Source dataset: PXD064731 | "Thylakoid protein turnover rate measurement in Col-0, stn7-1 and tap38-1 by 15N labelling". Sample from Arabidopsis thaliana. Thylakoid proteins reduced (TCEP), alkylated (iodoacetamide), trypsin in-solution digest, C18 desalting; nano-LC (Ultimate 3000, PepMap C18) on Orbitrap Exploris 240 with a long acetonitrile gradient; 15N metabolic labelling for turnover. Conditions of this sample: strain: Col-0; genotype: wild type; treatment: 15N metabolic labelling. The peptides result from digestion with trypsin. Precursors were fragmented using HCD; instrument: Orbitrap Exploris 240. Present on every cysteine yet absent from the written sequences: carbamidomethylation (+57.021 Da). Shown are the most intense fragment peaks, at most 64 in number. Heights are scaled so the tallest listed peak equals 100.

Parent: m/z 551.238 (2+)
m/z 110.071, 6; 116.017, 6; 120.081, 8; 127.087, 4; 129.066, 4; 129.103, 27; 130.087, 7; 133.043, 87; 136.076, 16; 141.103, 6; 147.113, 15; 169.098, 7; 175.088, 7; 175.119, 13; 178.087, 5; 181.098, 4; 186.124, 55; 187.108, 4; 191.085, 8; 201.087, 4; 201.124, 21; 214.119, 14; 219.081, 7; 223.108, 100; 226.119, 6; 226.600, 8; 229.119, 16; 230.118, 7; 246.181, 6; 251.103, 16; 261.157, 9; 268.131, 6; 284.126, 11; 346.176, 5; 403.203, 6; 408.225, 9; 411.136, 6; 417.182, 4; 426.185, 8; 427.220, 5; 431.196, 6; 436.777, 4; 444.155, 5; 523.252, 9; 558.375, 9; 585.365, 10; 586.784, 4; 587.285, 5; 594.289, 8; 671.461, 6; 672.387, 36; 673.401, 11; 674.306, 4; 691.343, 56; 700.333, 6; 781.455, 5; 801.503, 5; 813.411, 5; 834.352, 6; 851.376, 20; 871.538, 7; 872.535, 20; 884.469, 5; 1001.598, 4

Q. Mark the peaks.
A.
  120.081 imm(F)
  129.103 y1-H2O
  130.087 y1-NH3
  133.043 imm(C(cam))
  136.076 imm(Y)
  147.113 y1
  223.108 a2
  251.103 b2
  261.157 y2
  284.126 PAD internal
  346.176 y6^2
  408.225 y3
  411.136 b3
  417.182 y7-H2O^2
  431.196 PADF internal
  444.155 CPAD internal
  523.252 y4
  594.289 y5
  691.343 y6
  834.352 y7-NH3
  851.376 y7

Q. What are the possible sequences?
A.
1. SYCPADFNK (0.99)

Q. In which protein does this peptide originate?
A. Glutamyl-tRNA reductase-binding protein, chloroplastic (GLUTRBP, Q9LU39), residues 290 to 298; the same sequence is also encoded elsewhere (other genes: 2).